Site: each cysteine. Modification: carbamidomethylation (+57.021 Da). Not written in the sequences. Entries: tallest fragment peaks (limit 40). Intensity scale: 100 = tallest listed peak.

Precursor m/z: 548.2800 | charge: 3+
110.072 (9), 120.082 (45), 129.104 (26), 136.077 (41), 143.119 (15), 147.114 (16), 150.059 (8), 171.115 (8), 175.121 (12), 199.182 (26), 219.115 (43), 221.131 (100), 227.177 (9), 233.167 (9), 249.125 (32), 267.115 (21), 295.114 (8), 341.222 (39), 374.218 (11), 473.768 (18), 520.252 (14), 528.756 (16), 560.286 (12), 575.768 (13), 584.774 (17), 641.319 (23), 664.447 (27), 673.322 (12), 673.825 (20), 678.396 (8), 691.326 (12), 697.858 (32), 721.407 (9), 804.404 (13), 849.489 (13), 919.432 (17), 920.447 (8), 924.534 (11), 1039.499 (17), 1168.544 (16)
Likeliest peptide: TFLIEGMDKNAFEK (high)
Modifications: none; Molecular formula: C74H115N17O23S; Monoisotopic mass: 1641.8072 Da; Precursor mass error: +6.6 ppm; Protein match: UDP-glucose:glycoprotein glucosyltransferase 2 (UGGT2, Q9NYU1); Position in protein: 830-843; Order not fixed by the main ion series: T1-F2, G6-E13
Ion assignments: Imm-F = 120.082; y1-H2O = 129.104; y1 = 147.114; internal LI-CO = 199.182; internal AF = 219.115; a2 = 221.131; internal LI = 227.177; b2 = 249.125; y9 2+ = 520.252; y10-H2O 2+ = 575.768; y10 2+ = 584.774; y11 2+ = 641.319; y12 2+ = 697.858; y9 = 1039.499; y10 = 1168.544

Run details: The sample under study is from Homo sapiens. The protease used was trypsin. The experiment used HCD for fragmentation.